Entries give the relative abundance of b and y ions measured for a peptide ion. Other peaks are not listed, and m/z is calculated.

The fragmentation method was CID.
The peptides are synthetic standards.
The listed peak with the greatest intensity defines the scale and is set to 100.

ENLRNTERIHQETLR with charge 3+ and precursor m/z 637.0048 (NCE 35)
  244.093 <3> = b2
  257.143 <2> = b4++
  288.203 <2> = y2
  314.164 <2> = b5++
  323.680 <1> = y5++
  357.177 <1> = b3
  389.251 <21> = y3
  392.209 <10> = y6++
  429.209 <1> = b7++
  448.751 <5> = y7++
  507.260 <29> = b8++
  513.278 <5> = b4
  518.293 <13> = y4
  526.802 <43> = y8++
  563.802 <12> = b9++
  591.323 <10> = y9++
  627.321 <100> = b5
  632.331 <5> = b10++
  641.847 <2> = y10++
  646.352 <23> = y5
  696.361 <10> = b11++
  698.868 <25> = y11++
  728.369 <7> = b6
  760.882 <41> = b12++
  783.411 <22> = y6
  811.406 <13> = b13++
  833.461 <2> = y13++
  857.411 <13> = b7
  867.948 <50> = b14++
  890.482 <1> = y14++
  896.495 <13> = y7
  1013.512 <3> = b8
  1126.596 <17> = b9

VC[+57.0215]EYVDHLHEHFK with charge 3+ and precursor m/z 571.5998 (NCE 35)
  260.106 <9> = b2
  294.181 <1> = y2
  389.149 <2> = b3
  431.240 <1> = y3
  452.187 <1> = b7++
  474.246 <7> = y7++
  531.759 <2> = y8++
  552.212 <1> = b4
  560.283 <5> = y4
  581.294 <3> = y9++
  641.780 <1> = b10++
  662.825 <22> = y10++
  697.342 <3> = y5
  710.309 <4> = b11++
  727.347 <100> = y11++
  766.308 <2> = b6
  783.843 <3> = b12++
  807.362 <44> = y12++
  947.485 <2> = y7

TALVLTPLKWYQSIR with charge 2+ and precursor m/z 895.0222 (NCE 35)
  286.176 <4> = b3
  375.235 <1> = y3
  385.245 <7> = b4
  469.308 <1> = b9++
  490.769 <1> = y7++
  498.329 <4> = b5
  503.294 <3> = y4
  562.347 <2> = b10++
  595.838 <12> = y9++
  599.376 <5> = b6
  643.879 <2> = b11++
  646.362 <11> = y10++
  666.357 <9> = y5
  696.429 <2> = b7
  702.904 <8> = y11++
  707.908 <3> = b12++
  751.424 <3> = b13++
  752.438 <20> = y12++
  807.966 <5> = b14++
  808.980 <17> = y13++
  809.513 <9> = b8
  844.498 <13> = y14++
  852.436 <37> = y6
  937.608 <3> = b9
  980.531 <7> = y7
  1093.615 <6> = y8
  1123.687 <3> = b10
  1190.668 <100> = y9
  1286.751 <1> = b11
  1291.716 <38> = y10
  1404.800 <20> = y11
  1414.809 <2> = b12
  1503.868 <6> = y12
  1614.925 <2> = b14

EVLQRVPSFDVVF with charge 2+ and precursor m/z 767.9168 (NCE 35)
  265.155 <5> = y2
  470.261 <2> = b4
  479.250 <2> = y4
  586.309 <20> = b10++
  597.319 <1> = y10++
  626.318 <15> = y5
  635.843 <73> = b11++
  653.861 <4> = y11++
  685.377 <100> = b12++
  713.350 <2> = y6
  725.430 <50> = b6
  810.403 <40> = y7
  822.483 <2> = b7
  909.472 <5> = y8
  1056.584 <9> = b9
  1065.573 <3> = y9
  1171.611 <4> = b10
  1193.631 <2> = y10
  1270.679 <19> = b11

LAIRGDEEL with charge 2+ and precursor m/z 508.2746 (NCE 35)
  185.128 <10> = b2
  261.145 <4> = y2
  298.213 <2> = b3
  313.685 <2> = b6++
  378.206 <6> = b7++
  390.187 <2> = y3
  416.214 <4> = y7++
  442.727 <100> = b8++
  451.733 <2> = y8++
  454.314 <16> = b4
  511.335 <1> = b5
  562.235 <5> = y5
  626.362 <16> = b6
  718.337 <11> = y6
  755.405 <38> = b7
  831.421 <30> = y7
  884.447 <87> = b8
  902.458 <6> = y8

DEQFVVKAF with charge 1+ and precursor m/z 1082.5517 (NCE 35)
  365.218 <9> = y3
  373.135 <9> = b3
  464.287 <8> = y4
  520.204 <25> = b4
  563.355 <3> = y5
  619.272 <46> = b5
  710.424 <3> = y6
  718.341 <39> = b6
  838.482 <4> = y7
  846.436 <3> = b7
  917.473 <100> = b8
  967.525 <12> = y8

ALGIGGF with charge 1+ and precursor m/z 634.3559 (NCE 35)
  185.128 <7> = b2
  223.108 <6> = y2
  242.150 <29> = b3
  280.129 <16> = y3
  355.234 <62> = b4
  393.213 <29> = y4
  412.255 <47> = b5
  450.235 <79> = y5
  469.277 <100> = b6
  563.319 <3> = y6

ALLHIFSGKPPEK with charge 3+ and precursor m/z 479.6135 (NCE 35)
  147.113 <2> = y1
  185.128 <12> = b2
  235.634 <3> = y4++
  298.213 <2> = b3
  371.708 <3> = y7++
  435.271 <5> = b4
  445.243 <5> = y8++
  470.261 <32> = y4
  501.785 <8> = y9++
  532.816 <2> = b10++
  548.355 <7> = b5
  570.314 <45> = y10++
  581.343 <2> = b11++
  598.356 <2> = y5
  626.856 <100> = y11++
  645.864 <30> = b12++
  655.377 <13> = y6
  683.398 <5> = y12++
  695.424 <5> = b6
  742.409 <7> = y7
  782.456 <3> = b7
  839.477 <5> = b8
  889.478 <7> = y8
  967.572 <2> = b9
  1002.562 <3> = y9

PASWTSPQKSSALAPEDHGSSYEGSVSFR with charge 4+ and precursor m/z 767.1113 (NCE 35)
  256.129 <2> = b3
  298.164 <1> = y5++
  409.219 <4> = y3
  442.208 <3> = b4
  492.251 <2> = b9++
  508.288 <4> = y4
  519.559 <1> = y14+++
  535.767 <4> = b10++
  543.256 <5> = b5
  551.909 <3> = y15+++
  575.589 <2> = y16+++
  579.283 <5> = b11++
  588.270 <1> = y11++
  595.320 <5> = y5
  613.283 <7> = y17+++
  614.801 <8> = b12++
  630.288 <8> = b6
  630.971 <9> = b18+++
  636.962 <4> = y18+++
  649.978 <5> = b19+++
  652.341 <12> = y6
  656.799 <7> = y12++
  665.973 <2> = y19+++
  671.344 <8> = b13++
  678.989 <5> = b20+++
  694.984 <4> = y20+++
  706.862 <22> = b14++
  707.999 <6> = b21+++
  714.313 <14> = y13++
  727.341 <6> = b7
  737.682 <5> = y21+++
  755.388 <9> = b15++
  778.834 <2> = y14++
  780.368 <2> = y22+++
  781.384 <5> = y7
  805.368 <2> = b23+++
  812.719 <14> = y23+++
  819.910 <4> = b16++
  824.375 <4> = b24+++
  827.361 <100> = y15++
  841.730 <19> = y24+++
  853.386 <2> = b25+++
  855.400 <8> = b8
  862.879 <43> = y16++
  875.412 <7> = y25+++
  877.423 <7> = b17++
  886.409 <4> = b26+++
  919.421 <29> = y17++
  937.439 <19> = y26+++
  944.447 <5> = y8
  945.953 <5> = b18++
  954.940 <26> = y18++
  964.442 <3> = b28+++
  966.449 <82> = y27+++
  974.463 <3> = b19++
  983.495 <6> = b9
  990.128 <24> = y28+++
  998.456 <17> = y19++
  1017.979 <1> = b20++
  1031.479 <4> = y9
  1041.972 <11> = y20++
  1061.495 <2> = b21++
  1106.019 <2> = y21++
  1118.511 <2> = y10
  1143.027 <1> = b22++
  1157.559 <2> = b11
  1175.533 <6> = y11
  1207.548 <3> = b23++
  1228.596 <2> = b12
  1236.059 <2> = b24++
  1262.091 <1> = y24++
  1312.592 <1> = y12
  1341.680 <1> = b13

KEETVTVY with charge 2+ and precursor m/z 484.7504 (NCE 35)
  182.081 <42> = y1
  281.150 <9> = y2
  382.197 <15> = y3
  387.187 <2> = b3
  394.213 <9> = b7++
  582.313 <1> = y5
  587.304 <26> = b5
  688.351 <14> = b6
  787.420 <100> = b7

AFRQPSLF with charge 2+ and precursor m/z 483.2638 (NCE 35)
  166.086 <37> = y1
  219.113 <4> = b2
  279.170 <20> = y2
  300.666 <4> = b5++
  344.182 <5> = b6++
  366.202 <3> = y3
  375.214 <7> = b3
  400.724 <100> = b7++
  447.745 <3> = y7++
  463.255 <22> = y4
  503.272 <25> = b4
  591.314 <4> = y5
  600.325 <3> = b5
  687.357 <30> = b6
  747.415 <18> = y6
  800.441 <84> = b7

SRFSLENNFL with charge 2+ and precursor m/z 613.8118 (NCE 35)
  244.140 <4> = b2
  279.170 <19> = y2
  296.166 <3> = b5++
  391.209 <3> = b3
  393.213 <4> = y3
  417.709 <2> = b7++
  474.730 <10> = b8++
  478.241 <7> = b4
  507.256 <12> = y4
  548.265 <100> = b9++
  570.296 <5> = y9++
  591.325 <32> = b5
  636.299 <7> = y5
  720.367 <26> = b6
  749.383 <3> = y6
  834.410 <10> = b7
  836.415 <2> = y7
  948.453 <31> = b8
  983.483 <9> = y8
  1095.522 <5> = b9